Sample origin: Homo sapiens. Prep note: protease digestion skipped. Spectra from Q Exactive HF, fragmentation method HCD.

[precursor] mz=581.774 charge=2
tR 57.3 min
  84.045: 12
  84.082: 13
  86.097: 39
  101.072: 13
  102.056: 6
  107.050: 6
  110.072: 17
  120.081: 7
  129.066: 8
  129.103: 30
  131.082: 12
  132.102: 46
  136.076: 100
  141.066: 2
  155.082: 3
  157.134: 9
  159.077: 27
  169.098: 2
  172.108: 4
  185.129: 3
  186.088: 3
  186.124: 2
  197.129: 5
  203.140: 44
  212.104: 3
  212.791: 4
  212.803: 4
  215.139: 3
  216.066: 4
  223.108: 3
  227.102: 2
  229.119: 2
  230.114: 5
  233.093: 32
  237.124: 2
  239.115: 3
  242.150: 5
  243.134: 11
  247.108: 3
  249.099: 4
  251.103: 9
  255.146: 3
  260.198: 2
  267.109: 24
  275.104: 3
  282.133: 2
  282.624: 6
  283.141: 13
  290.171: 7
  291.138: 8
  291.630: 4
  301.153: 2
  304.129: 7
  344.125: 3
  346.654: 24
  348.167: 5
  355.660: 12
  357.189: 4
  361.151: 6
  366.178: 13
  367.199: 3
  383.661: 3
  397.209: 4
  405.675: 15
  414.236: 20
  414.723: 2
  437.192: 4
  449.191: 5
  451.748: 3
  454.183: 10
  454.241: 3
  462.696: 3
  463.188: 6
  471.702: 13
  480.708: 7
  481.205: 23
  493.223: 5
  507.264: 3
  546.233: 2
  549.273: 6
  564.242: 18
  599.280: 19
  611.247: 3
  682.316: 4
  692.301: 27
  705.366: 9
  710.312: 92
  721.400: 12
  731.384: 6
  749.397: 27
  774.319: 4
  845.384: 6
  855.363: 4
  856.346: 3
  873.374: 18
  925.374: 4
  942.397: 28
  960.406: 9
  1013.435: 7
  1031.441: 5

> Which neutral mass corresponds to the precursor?
A neutral mass of 1161.533 Da follows from (m/z − 1.00728) × 2.

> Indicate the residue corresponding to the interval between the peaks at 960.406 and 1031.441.
Here the gap is 71.035, a match for alanine (A) with its residue mass of 71.037.

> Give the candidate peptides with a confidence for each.
* HEVDTQYSAL, probability 99%

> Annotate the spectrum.
132.102 y1, 203.140 y2, 290.171 y3, 267.109 b2, 366.178 b3, 481.205 b4, 291.630 b5^2, 710.312 b6, 355.660 b6^2, 873.374 b7, 437.192 b7^2, 960.406 b8, 480.708 b8^2, 1031.441 b9, 185.129 y2-H2O, 249.099 b2-H2O, 348.167 b3-H2O, 564.242 b5-H2O, 282.624 b5-H2O^2, 692.301 b6-H2O, 346.654 b6-H2O^2, 855.363 b7-H2O, 856.346 b7-NH3, 942.397 b8-H2O, 471.702 b8-H2O^2, 1013.435 b9-H2O, 239.115 a2, 682.316 a6, 845.384 a7, 131.082 internal SA-CO, 141.066 internal SA-H2O, 159.077 internal SA, 212.104 internal TQ-H2O, 223.108 internal YS-CO, 229.119 internal EV, 230.114 internal TQ, 233.093 internal YS-H2O, 251.103 internal YS, 84.045 immonium E-H2O, 86.097 immonium L/I, 101.072 immonium Q, 102.056 immonium E, 110.072 immonium H, 136.076 immonium Y